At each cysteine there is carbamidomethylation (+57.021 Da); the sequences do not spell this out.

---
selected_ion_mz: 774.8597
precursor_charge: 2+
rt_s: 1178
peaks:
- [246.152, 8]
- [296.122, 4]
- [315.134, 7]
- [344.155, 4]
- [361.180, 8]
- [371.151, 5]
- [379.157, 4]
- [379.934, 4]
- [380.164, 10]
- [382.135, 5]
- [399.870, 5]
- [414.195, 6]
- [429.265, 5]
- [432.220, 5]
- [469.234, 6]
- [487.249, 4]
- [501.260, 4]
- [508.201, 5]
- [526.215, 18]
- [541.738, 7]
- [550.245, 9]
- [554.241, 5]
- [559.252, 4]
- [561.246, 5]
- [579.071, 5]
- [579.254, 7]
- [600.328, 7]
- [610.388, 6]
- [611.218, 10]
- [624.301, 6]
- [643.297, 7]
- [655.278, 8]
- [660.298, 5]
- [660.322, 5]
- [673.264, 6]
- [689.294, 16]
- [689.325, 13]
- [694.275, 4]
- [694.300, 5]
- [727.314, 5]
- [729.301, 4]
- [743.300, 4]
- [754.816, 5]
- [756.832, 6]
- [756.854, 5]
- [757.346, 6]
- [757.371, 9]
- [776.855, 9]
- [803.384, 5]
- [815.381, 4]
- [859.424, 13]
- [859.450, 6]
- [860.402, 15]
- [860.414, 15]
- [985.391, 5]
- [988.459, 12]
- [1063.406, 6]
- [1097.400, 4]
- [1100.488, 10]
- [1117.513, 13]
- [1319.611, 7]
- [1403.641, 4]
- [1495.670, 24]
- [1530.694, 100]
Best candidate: QTTTQ[+0.9840]EGIEQADAR (high, 98%)
Calculated monoisotopic mass: 1547.7063 Da; Matched intensity: 28%; Protein match: non-specific protein-tyrosine kinase (CCNA_00163, A0A0H3C4L4); Position in protein: 416-429; Stretches of unproven order: Q1-T2, G7-I8, E9-Q10, A13-R14
Assignments:
- 246.152: y2
- 344.155: y3-NH3
- 361.180: y3
- 414.195: b4-H2O
- 432.220: y4
- 550.245: y10-H2O++
- 559.252: y10++
- 561.246: b5
- 660.298: y12++
- 673.264: b6-NH3
- 689.325: y6
- 729.301: b7-H2O
- 859.424: y8
- 860.402: b8
- 988.459: y9
- 1100.488: b10-NH3
- 1117.513: b10
- 1319.611: y12
- 1403.641: y13-NH3

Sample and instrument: Sampled organism(s): Caulobacter vibrioides NA1000. Sample conditions: strain: NA1000; material: whole cells. Digested with trypsin. The experiment used timsTOF Pro as its mass spectrometer.